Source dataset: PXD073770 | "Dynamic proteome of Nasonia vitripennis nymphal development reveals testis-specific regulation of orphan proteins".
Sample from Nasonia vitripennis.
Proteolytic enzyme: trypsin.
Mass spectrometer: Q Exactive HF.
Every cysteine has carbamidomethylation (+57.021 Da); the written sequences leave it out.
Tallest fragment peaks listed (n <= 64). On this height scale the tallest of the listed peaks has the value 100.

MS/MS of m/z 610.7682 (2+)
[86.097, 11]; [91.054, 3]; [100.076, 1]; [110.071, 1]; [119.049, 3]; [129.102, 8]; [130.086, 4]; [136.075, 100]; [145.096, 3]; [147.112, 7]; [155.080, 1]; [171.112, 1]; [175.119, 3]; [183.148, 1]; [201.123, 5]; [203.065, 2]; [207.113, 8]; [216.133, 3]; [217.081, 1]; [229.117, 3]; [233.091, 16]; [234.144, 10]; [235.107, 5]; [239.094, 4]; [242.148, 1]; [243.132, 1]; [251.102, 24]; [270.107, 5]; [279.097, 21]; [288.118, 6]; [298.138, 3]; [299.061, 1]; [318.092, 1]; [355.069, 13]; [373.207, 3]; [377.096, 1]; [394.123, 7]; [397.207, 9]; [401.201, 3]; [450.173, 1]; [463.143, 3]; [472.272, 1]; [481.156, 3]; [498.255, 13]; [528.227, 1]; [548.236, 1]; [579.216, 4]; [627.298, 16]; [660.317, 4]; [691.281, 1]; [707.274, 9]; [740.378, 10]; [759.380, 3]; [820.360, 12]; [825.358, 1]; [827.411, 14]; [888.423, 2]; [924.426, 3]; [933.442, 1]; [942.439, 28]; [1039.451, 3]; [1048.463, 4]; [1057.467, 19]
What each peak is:
ion	m/z
imm L/I	86.097
y1-H2O	129.102
y1-NH3	130.086
imm Y	136.075
y1	147.112
int SI	201.123
int DS	203.065
y2-H2O	216.133
y2	234.144
int IE	243.132
a2	251.102
b2	279.097
int DDS	318.092
b3	394.123
y3	397.207
b4-H2O	463.143
b4	481.156
y4	498.255
y5	627.298
y6	740.378
y7	827.411
y8-H2O	924.426
y8	942.439
y9-H2O	1039.451
y9	1057.467
Interpretation: YDDSIETYSK
How sure: 99%
Modifications: none | Chemical formula: C53H77N11O22 | Theoretical neutral mass: 1219.5245 Da | Intensity explained: 70% | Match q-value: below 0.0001 | Source protein: Stress-induced-phosphoprotein 1 (100119701, A0A7M7G5E0) | Location: 88-97 | Organism: Nasonia vitripennis | Observed mass: 1219.522 Da | Stretches of unproven order: none
Probable second peptide in the scan: ATDILQECDR, charge 2, m/z 610.78; its peaks: y1 175.119, b3 288.118, b4 401.201, y3 450.173, y4 579.216, y5 707.274, y6 820.360, y7 933.442, y8 1048.463